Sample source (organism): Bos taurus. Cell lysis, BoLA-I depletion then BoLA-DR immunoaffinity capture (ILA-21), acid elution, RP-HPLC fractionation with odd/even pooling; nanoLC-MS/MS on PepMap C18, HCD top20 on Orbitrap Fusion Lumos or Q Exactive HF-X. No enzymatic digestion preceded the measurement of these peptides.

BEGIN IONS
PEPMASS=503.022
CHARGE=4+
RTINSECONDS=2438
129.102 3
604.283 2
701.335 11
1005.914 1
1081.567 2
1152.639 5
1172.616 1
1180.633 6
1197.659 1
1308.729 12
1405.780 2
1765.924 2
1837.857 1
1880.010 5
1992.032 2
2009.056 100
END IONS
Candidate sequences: {"SRPGPWRPFVKPGGWRE": 0.90}
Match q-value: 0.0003
Protein match: Eukaryotic translation initiation factor 3 subunit A (EIF3A, A0AAA9S6A7)
Residues: 1143-1159
Observed mass: 2008.059 Da
Residues whose order the peaks leave open: S1-R2, P3-R7, P8-F9, G13-E17
Marked peaks: 604.283 = y5, 701.335 = y6, 1081.567 = b9, 1152.639 = a10, 1172.616 = y10, 1180.633 = b10, 1308.729 = b11, 1405.780 = b12, 1765.924 = y15, 2009.056 = parent